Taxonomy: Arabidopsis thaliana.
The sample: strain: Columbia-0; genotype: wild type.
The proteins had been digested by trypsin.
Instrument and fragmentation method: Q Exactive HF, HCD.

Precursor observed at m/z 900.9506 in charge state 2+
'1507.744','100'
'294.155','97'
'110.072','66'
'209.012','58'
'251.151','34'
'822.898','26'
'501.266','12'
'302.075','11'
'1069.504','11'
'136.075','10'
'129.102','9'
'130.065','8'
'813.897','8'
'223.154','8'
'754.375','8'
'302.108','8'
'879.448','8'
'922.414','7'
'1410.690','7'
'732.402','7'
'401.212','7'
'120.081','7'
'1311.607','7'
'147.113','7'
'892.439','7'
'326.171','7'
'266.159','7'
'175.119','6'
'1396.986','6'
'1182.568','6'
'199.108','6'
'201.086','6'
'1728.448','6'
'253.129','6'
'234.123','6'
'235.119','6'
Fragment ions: 110.072 -> imm. H, 120.081 -> imm. F, 129.102 -> a1+, 136.075 -> imm. Y, 175.119 -> y1+, 235.119 -> internal HP, 266.159 -> a2+, 294.155 -> b2+, 326.171 -> internal PVE, 401.212 -> y3+, 732.402 -> b6+, 754.375 -> y12++, 813.897 -> b13++, 822.898 -> y13++, 892.439 -> prec-NH3++, 922.414 -> y7+, 1069.504 -> y8+, 1182.568 -> y9+, 1311.607 -> y10+, 1410.690 -> y11+, 1507.744 -> y12+
Peptide: [Carbamyl]-LHPVEIFYTQEPER (80%) / something unlisted (20%)
Precursor neutral mass: 1799.887 Da